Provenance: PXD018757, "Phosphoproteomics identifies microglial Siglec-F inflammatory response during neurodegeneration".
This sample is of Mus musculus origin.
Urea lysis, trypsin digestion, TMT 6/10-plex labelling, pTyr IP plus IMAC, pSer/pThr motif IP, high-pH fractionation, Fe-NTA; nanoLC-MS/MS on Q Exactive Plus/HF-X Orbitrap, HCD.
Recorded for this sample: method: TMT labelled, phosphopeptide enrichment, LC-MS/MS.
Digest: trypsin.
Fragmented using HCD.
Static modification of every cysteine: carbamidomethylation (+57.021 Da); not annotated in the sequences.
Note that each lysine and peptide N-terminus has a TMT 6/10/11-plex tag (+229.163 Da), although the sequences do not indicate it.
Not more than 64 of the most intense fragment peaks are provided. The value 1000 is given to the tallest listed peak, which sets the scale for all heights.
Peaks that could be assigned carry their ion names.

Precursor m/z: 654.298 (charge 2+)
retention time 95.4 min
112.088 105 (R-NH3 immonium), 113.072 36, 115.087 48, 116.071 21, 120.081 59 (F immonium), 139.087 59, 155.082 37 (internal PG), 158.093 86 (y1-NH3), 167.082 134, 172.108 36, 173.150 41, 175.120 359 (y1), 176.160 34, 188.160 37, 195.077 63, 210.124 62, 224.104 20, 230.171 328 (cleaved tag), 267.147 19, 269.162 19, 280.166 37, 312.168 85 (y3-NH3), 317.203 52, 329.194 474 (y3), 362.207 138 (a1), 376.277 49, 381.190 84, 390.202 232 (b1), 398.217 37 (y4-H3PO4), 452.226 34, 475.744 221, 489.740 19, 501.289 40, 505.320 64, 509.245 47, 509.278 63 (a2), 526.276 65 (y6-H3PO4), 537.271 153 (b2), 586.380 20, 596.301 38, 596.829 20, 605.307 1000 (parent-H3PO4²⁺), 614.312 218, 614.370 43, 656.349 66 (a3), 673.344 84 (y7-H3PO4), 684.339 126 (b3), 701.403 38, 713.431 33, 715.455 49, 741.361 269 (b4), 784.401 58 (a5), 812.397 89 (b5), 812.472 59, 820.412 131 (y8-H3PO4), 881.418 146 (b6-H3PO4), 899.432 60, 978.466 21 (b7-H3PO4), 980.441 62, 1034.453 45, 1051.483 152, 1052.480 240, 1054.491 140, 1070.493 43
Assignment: CFFGAS[+79.9663]PGR (near certain, 99%)
Theoretical neutral mass: 1306.5732 Da
Bonds covered: 7 of 8
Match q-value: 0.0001
Source protein: Protein kinase C gamma type (Prkcg, P63318)
Residues: 337-345
Taxon: Mus musculus
Neutral mass: 1306.581 Da